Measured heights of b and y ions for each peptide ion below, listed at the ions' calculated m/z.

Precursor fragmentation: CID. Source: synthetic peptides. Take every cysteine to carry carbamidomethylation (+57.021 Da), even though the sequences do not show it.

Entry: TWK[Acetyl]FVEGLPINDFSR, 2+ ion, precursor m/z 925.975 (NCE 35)
mz=409.219; int=3.0; assignment=y3
mz=458.240; int=5.0; assignment=b3
mz=502.266; int=2.0; assignment=b8++
mz=524.246; int=2.0; assignment=y4
mz=605.308; int=6.0; assignment=b4
mz=607.334; int=1.0; assignment=b10++
mz=638.289; int=6.0; assignment=y5
mz=664.356; int=1.0; assignment=b11++
mz=704.377; int=9.0; assignment=b5
mz=751.373; int=3.0; assignment=y6
mz=782.412; int=16.0; assignment=y13++
mz=795.404; int=5.0; assignment=b13++
mz=833.419; int=12.0; assignment=b6
mz=848.426; int=100.0; assignment=y7
mz=875.452; int=2.0; assignment=y14++
mz=890.441; int=9.0; assignment=b7
mz=961.510; int=9.0; assignment=y8
mz=1003.525; int=39.0; assignment=b8
mz=1018.532; int=26.0; assignment=y9
mz=1147.574; int=18.0; assignment=y10
mz=1213.662; int=4.0; assignment=b10
mz=1246.643; int=6.0; assignment=y11
mz=1393.711; int=4.0; assignment=y12
mz=1442.731; int=3.0; assignment=b12
mz=1563.817; int=1.0; assignment=y13
mz=1589.800; int=2.0; assignment=b13

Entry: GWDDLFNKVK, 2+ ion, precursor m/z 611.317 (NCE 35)
mz=244.108; int=37.0; assignment=b2
mz=246.181; int=13.0; assignment=y2
mz=359.135; int=17.0; assignment=b3
mz=432.253; int=2.0; assignment=y7++
mz=474.162; int=13.0; assignment=b4
mz=488.319; int=61.0; assignment=y4
mz=489.766; int=15.0; assignment=y8++
mz=538.264; int=5.0; assignment=b9++
mz=582.806; int=35.0; assignment=y9++
mz=587.246; int=36.0; assignment=b5
mz=635.388; int=100.0; assignment=y5
mz=734.314; int=26.0; assignment=b6
mz=748.472; int=30.0; assignment=y6
mz=848.357; int=2.0; assignment=b7
mz=863.499; int=43.0; assignment=y7
mz=976.452; int=23.0; assignment=b8
mz=978.525; int=84.0; assignment=y8
mz=1075.521; int=34.0; assignment=b9

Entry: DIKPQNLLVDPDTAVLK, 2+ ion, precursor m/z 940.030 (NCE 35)
mz=357.213; int=1.0; assignment=b3
mz=359.265; int=1.0; assignment=y3
mz=430.302; int=5.0; assignment=y4
mz=454.266; int=2.0; assignment=b4
mz=479.266; int=1.0; assignment=y9++
mz=531.350; int=17.0; assignment=y5
mz=582.325; int=2.0; assignment=b5
mz=617.346; int=2.0; assignment=b11++
mz=696.367; int=5.0; assignment=b6
mz=713.401; int=1.0; assignment=y13++
mz=725.383; int=5.0; assignment=b13++
mz=743.430; int=100.0; assignment=y7
mz=760.901; int=3.0; assignment=b14++
mz=761.927; int=22.0; assignment=y14++
mz=809.452; int=10.0; assignment=b7
mz=810.436; int=7.0; assignment=b15++
mz=825.975; int=38.0; assignment=y15++
mz=858.457; int=32.0; assignment=y8
mz=866.978; int=5.0; assignment=b16++
mz=882.517; int=72.0; assignment=y16++
mz=922.536; int=28.0; assignment=b8
mz=957.525; int=13.0; assignment=y9
mz=1021.604; int=20.0; assignment=b9
mz=1070.609; int=22.0; assignment=y10
mz=1136.631; int=57.0; assignment=b10
mz=1183.693; int=7.0; assignment=y11
mz=1233.684; int=2.0; assignment=b11
mz=1297.736; int=7.0; assignment=y12
mz=1348.711; int=14.0; assignment=b12
mz=1425.795; int=1.0; assignment=y13
mz=1449.758; int=2.0; assignment=b13
mz=1522.848; int=55.0; assignment=y14
mz=1619.864; int=4.0; assignment=b15
mz=1732.948; int=3.0; assignment=b16

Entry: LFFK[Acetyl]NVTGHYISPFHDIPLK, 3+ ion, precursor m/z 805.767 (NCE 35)
mz=260.197; int=2.0; assignment=y2
mz=261.160; int=5.0; assignment=b2
mz=357.250; int=16.0; assignment=y3
mz=361.713; int=5.0; assignment=y6++
mz=396.226; int=1.0; assignment=b6++
mz=408.228; int=3.0; assignment=b3
mz=435.248; int=2.0; assignment=y7++
mz=446.750; int=3.0; assignment=b7++
mz=470.334; int=16.0; assignment=y4
mz=475.261; int=2.0; assignment=b8++
mz=483.774; int=15.0; assignment=y8++
mz=527.290; int=10.0; assignment=y9++
mz=543.790; int=5.0; assignment=b9++
mz=578.334; int=8.0; assignment=b4
mz=583.832; int=6.0; assignment=y10++
mz=585.361; int=8.0; assignment=y5
mz=625.322; int=11.0; assignment=b10++
mz=665.364; int=2.0; assignment=y11++
mz=681.864; int=24.0; assignment=b11++
mz=692.377; int=6.0; assignment=b5
mz=722.420; int=8.0; assignment=y6
mz=725.380; int=13.0; assignment=b12++
mz=733.893; int=8.0; assignment=y12++
mz=762.404; int=25.0; assignment=y13++
mz=773.906; int=11.0; assignment=b13++
mz=791.445; int=14.0; assignment=b6
mz=812.928; int=3.0; assignment=y14++
mz=847.440; int=3.0; assignment=b14++
mz=862.462; int=10.0; assignment=y15++
mz=869.488; int=3.0; assignment=y7
mz=892.493; int=6.0; assignment=b7
mz=915.970; int=6.0; assignment=b15++
mz=919.483; int=48.0; assignment=y16++
mz=949.514; int=2.0; assignment=b8
mz=966.541; int=21.0; assignment=y8
mz=973.483; int=31.0; assignment=b16++
mz=1004.536; int=39.0; assignment=y17++
mz=1030.025; int=28.0; assignment=b17++
mz=1053.573; int=28.0; assignment=y9
mz=1078.070; int=100.0; assignment=y18++
mz=1086.573; int=10.0; assignment=b9
mz=1135.094; int=22.0; assignment=b19++
mz=1151.605; int=8.0; assignment=y19++
mz=1166.657; int=8.0; assignment=y10
mz=1249.636; int=4.0; assignment=b10
mz=1329.720; int=2.0; assignment=y11
mz=1362.720; int=6.0; assignment=b11
mz=1449.753; int=4.0; assignment=b12

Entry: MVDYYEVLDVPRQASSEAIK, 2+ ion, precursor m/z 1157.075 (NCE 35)
mz=331.234; int=4.1; assignment=y3
mz=460.277; int=4.1; assignment=y4
mz=509.206; int=2.7; assignment=b4
mz=547.309; int=1.4; assignment=y5
mz=593.333; int=6.8; assignment=y11++
mz=634.341; int=6.8; assignment=y6
mz=650.846; int=5.5; assignment=y12++
mz=672.270; int=6.8; assignment=b5
mz=705.378; int=4.1; assignment=y7
mz=740.861; int=16.4; assignment=b12++
mz=756.923; int=16.4; assignment=y14++
mz=801.312; int=12.3; assignment=b6
mz=804.890; int=2.7; assignment=b13++
mz=821.444; int=12.3; assignment=y15++
mz=840.409; int=4.1; assignment=b14++
mz=883.925; int=6.8; assignment=b15++
mz=900.381; int=17.8; assignment=b7
mz=902.976; int=11.0; assignment=y16++
mz=927.441; int=6.8; assignment=b16++
mz=984.507; int=54.8; assignment=y17++
mz=989.537; int=11.0; assignment=y9
mz=991.962; int=34.3; assignment=b17++
mz=1013.465; int=16.4; assignment=b8
mz=1027.480; int=8.2; assignment=b18++
mz=1042.021; int=23.3; assignment=y18++
mz=1084.022; int=12.3; assignment=b19++
mz=1086.590; int=87.7; assignment=y10
mz=1091.555; int=5.5; assignment=y19++
mz=1128.492; int=86.3; assignment=b9
mz=1185.659; int=100.0; assignment=y11
mz=1227.560; int=8.2; assignment=b10
mz=1300.686; int=30.1; assignment=y12
mz=1413.770; int=28.8; assignment=y13
mz=1480.714; int=5.5; assignment=b12
mz=1512.838; int=9.6; assignment=y14
mz=1608.773; int=4.1; assignment=b13
mz=1641.881; int=8.2; assignment=y15
mz=1679.810; int=6.8; assignment=b14
mz=1766.842; int=1.4; assignment=b15
mz=1804.944; int=4.1; assignment=y16
mz=1853.874; int=6.8; assignment=b16
mz=1982.916; int=13.7; assignment=b17

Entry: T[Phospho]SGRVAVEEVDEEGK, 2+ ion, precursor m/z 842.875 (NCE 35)
mz=326.075; int=3.0; assignment=b3
mz=333.177; int=11.0; assignment=y3
mz=376.179; int=4.0; assignment=b7++
mz=403.182; int=2.0; assignment=y7++
mz=440.700; int=6.0; assignment=b8++
mz=462.219; int=43.0; assignment=y4
mz=467.704; int=3.0; assignment=y8++
mz=482.176; int=7.0; assignment=b4
mz=517.238; int=1.0; assignment=y9++
mz=552.756; int=2.0; assignment=y10++
mz=554.755; int=8.0; assignment=b10++
mz=577.246; int=15.0; assignment=y5
mz=581.244; int=12.0; assignment=b5
mz=602.291; int=3.0; assignment=y11++
mz=612.269; int=3.0; assignment=b11++
mz=652.281; int=12.0; assignment=b6
mz=676.315; int=8.0; assignment=y6
mz=680.341; int=14.0; assignment=y12++
mz=708.852; int=50.0; assignment=y13++
mz=741.311; int=4.0; assignment=b13++
mz=751.350; int=13.0; assignment=b7
mz=752.368; int=100.0; assignment=y14++
mz=769.822; int=4.0; assignment=b14++
mz=805.357; int=19.0; assignment=y7
mz=880.392; int=6.0; assignment=b8
mz=934.400; int=5.0; assignment=y8
mz=1033.468; int=10.0; assignment=y9
mz=1104.505; int=6.0; assignment=y10
mz=1203.574; int=10.0; assignment=y11
mz=1223.530; int=15.0; assignment=b11
mz=1352.573; int=3.0; assignment=b12
mz=1481.616; int=15.0; assignment=b13
mz=1538.637; int=2.0; assignment=b14

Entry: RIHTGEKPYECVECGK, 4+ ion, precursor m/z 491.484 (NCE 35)
mz=147.113; int=4.3; assignment=y1
mz=204.134; int=26.1; assignment=y2
mz=232.126; int=15.2; assignment=b6+++
mz=247.107; int=4.3; assignment=y4++
mz=254.653; int=10.9; assignment=b4++
mz=270.192; int=15.2; assignment=b2
mz=274.824; int=8.7; assignment=b7+++
mz=283.164; int=4.3; assignment=b5++
mz=296.642; int=13.0; assignment=y5++
mz=347.685; int=10.9; assignment=b6++
mz=361.530; int=4.3; assignment=b9+++
mz=364.165; int=58.7; assignment=y3
mz=376.657; int=34.8; assignment=y6++
mz=404.544; int=52.2; assignment=b10+++
mz=407.251; int=65.2; assignment=b3
mz=411.733; int=6.5; assignment=b7++
mz=441.178; int=6.5; assignment=y7++
mz=460.259; int=13.0; assignment=b8++
mz=493.208; int=19.6; assignment=y4
mz=508.299; int=4.3; assignment=b4
mz=519.562; int=37.0; assignment=y13+++
mz=522.710; int=4.3; assignment=y8++
mz=533.924; int=17.4; assignment=b13+++
mz=541.791; int=8.7; assignment=b9++
mz=565.320; int=8.7; assignment=b5
mz=571.236; int=17.4; assignment=y9++
mz=587.268; int=6.5; assignment=b14+++
mz=592.276; int=100.0; assignment=y5
mz=606.312; int=37.0; assignment=b10++
mz=635.284; int=13.0; assignment=y10++
mz=686.327; int=41.3; assignment=b11++
mz=694.363; int=8.7; assignment=b6
mz=699.805; int=17.4; assignment=y11++
mz=728.316; int=67.4; assignment=y12++
mz=735.862; int=19.6; assignment=b12++
mz=752.307; int=95.7; assignment=y6
mz=778.840; int=37.0; assignment=y13++
mz=800.383; int=10.9; assignment=b13++
mz=881.349; int=15.2; assignment=y7
mz=1141.465; int=6.5; assignment=y9

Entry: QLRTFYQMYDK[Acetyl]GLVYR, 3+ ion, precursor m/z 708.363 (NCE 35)
mz=338.182; int=49.0; assignment=y2
mz=389.235; int=5.0; assignment=y6++
mz=398.251; int=3.0; assignment=b3
mz=405.219; int=3.0; assignment=b6++
mz=437.251; int=50.0; assignment=y3
mz=446.748; int=7.0; assignment=y7++
mz=469.248; int=17.0; assignment=b7++
mz=528.280; int=20.0; assignment=y8++
mz=534.768; int=18.0; assignment=b8++
mz=550.335; int=11.0; assignment=y4
mz=593.800; int=10.0; assignment=y9++
mz=607.356; int=62.0; assignment=y5
mz=616.300; int=19.0; assignment=b9++
mz=646.367; int=3.0; assignment=b5
mz=657.829; int=8.0; assignment=y10++
mz=673.814; int=19.0; assignment=b10++
mz=739.361; int=4.0; assignment=y11++
mz=758.866; int=19.0; assignment=b11++
mz=777.462; int=17.0; assignment=y6
mz=787.377; int=15.0; assignment=b12++
mz=809.430; int=7.0; assignment=b6
mz=812.895; int=2.0; assignment=y12++
mz=843.919; int=69.0; assignment=b13++
mz=863.419; int=2.0; assignment=y13++
mz=892.489; int=31.0; assignment=y7
mz=893.453; int=100.0; assignment=b14++
mz=937.489; int=10.0; assignment=b7
mz=941.469; int=7.0; assignment=y14++
mz=974.985; int=31.0; assignment=b15++
mz=1055.552; int=23.0; assignment=y8
mz=1068.530; int=8.0; assignment=b8
mz=1186.593; int=10.0; assignment=y9
mz=1231.593; int=4.0; assignment=b9
mz=1346.620; int=3.0; assignment=b10

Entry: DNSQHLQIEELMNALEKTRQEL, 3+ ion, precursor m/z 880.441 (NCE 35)
mz=317.109; int=3.0; assignment=b3
mz=387.727; int=4.0; assignment=y6++
mz=389.203; int=2.0; assignment=y3
mz=452.248; int=3.0; assignment=y7++
mz=468.730; int=2.0; assignment=b8++
mz=508.790; int=6.0; assignment=y8++
mz=533.252; int=4.0; assignment=b9++
mz=544.309; int=4.0; assignment=y9++
mz=545.304; int=15.0; assignment=y4
mz=582.227; int=13.0; assignment=b5
mz=597.773; int=12.0; assignment=b10++
mz=601.330; int=8.0; assignment=y10++
mz=646.352; int=36.0; assignment=y5
mz=654.315; int=9.0; assignment=b11++
mz=666.851; int=5.0; assignment=y11++
mz=695.311; int=19.0; assignment=b6
mz=719.835; int=3.0; assignment=b12++
mz=723.393; int=12.0; assignment=y12++
mz=774.447; int=35.0; assignment=y6
mz=776.857; int=5.0; assignment=b13++
mz=787.914; int=18.0; assignment=y13++
mz=812.375; int=36.0; assignment=b14++
mz=823.369; int=19.0; assignment=b7
mz=852.435; int=24.0; assignment=y14++
mz=868.917; int=18.0; assignment=b15++
mz=903.489; int=33.0; assignment=y7
mz=908.977; int=30.0; assignment=y15++
mz=933.439; int=4.0; assignment=b16++
mz=936.453; int=15.0; assignment=b8
mz=973.007; int=48.0; assignment=y16++
mz=1016.573; int=28.0; assignment=y8
mz=1029.549; int=80.0; assignment=y17++
mz=1048.010; int=4.0; assignment=b18++
mz=1065.496; int=8.0; assignment=b9
mz=1087.611; int=15.0; assignment=y9
mz=1098.078; int=100.0; assignment=y18++
mz=1126.060; int=16.0; assignment=b19++
mz=1162.107; int=12.0; assignment=y19++
mz=1190.090; int=2.0; assignment=b20++
mz=1194.539; int=16.0; assignment=b10
mz=1201.654; int=22.0; assignment=y10
mz=1205.623; int=11.0; assignment=y20++
mz=1307.623; int=10.0; assignment=b11
mz=1332.694; int=8.0; assignment=y11
mz=1438.663; int=4.0; assignment=b12
mz=1445.778; int=2.0; assignment=y12
mz=1552.706; int=2.0; assignment=b13
mz=1574.821; int=1.0; assignment=y13
mz=1623.743; int=3.0; assignment=b14
mz=1703.863; int=1.0; assignment=y14
mz=1736.827; int=1.0; assignment=b15
mz=1865.870; int=2.0; assignment=b16

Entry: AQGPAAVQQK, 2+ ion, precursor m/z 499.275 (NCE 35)
mz=200.103; int=28.0; assignment=b2
mz=257.124; int=13.0; assignment=b3
mz=275.171; int=5.0; assignment=y2
mz=371.216; int=10.0; assignment=y7++
mz=399.727; int=30.0; assignment=y8++
mz=403.230; int=14.0; assignment=y3
mz=425.214; int=3.0; assignment=b5
mz=463.756; int=7.0; assignment=y9++
mz=573.336; int=9.0; assignment=y5
mz=595.320; int=8.0; assignment=b7
mz=644.373; int=2.0; assignment=y6
mz=723.378; int=4.0; assignment=b8
mz=741.425; int=22.0; assignment=y7
mz=798.447; int=100.0; assignment=y8
mz=851.437; int=4.0; assignment=b9

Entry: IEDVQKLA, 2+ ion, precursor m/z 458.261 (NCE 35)
mz=203.139; int=6.2; assignment=y2
mz=243.134; int=48.1; assignment=b2
mz=331.234; int=9.9; assignment=y3
mz=357.195; int=8.6; assignment=b6++
mz=358.161; int=18.5; assignment=b3
mz=401.719; int=2.5; assignment=y7++
mz=413.737; int=85.2; assignment=b7++
mz=558.361; int=11.1; assignment=y5
mz=585.288; int=12.3; assignment=b5
mz=673.388; int=100.0; assignment=y6
mz=713.383; int=38.3; assignment=b6
mz=802.430; int=9.9; assignment=y7
mz=826.467; int=11.1; assignment=b7